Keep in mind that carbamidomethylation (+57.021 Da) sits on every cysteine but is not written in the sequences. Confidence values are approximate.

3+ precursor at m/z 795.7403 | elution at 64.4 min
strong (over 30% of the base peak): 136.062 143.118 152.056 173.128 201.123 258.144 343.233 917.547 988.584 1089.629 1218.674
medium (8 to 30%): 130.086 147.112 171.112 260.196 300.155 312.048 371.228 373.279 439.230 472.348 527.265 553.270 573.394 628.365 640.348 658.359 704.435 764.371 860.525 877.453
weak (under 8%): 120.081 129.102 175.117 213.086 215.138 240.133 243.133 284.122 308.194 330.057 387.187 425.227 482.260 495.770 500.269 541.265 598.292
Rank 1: VTGLMIFILM(ox)GSS(ph)VFMTSILK with an M+1 precursor (0.30) / VTGLMIFILMGSS(ph)VFM(ox)TSILK with an M+1 precursor (0.15) / something unlisted (0.55)
The doubt is over which residue is modified.
Identified fragments for the first candidate:
y1 147.11
y2 260.20
y3 373.28
y9²⁺ 553.27
b2 201.12
b3 258.14
b4 371.23
b9 988.58
y1-H2O 129.10
y1-NH3 130.09
b3-H2O 240.13
a2 173.13
a4 343.23
immonium F 120.08

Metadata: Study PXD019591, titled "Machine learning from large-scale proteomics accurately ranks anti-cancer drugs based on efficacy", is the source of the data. Source species: Homo sapiens. Experimental condition: material: cancer cell line. Proteins were subjected to digestion with trypsin. These spectra were measured on Q Exactive Plus.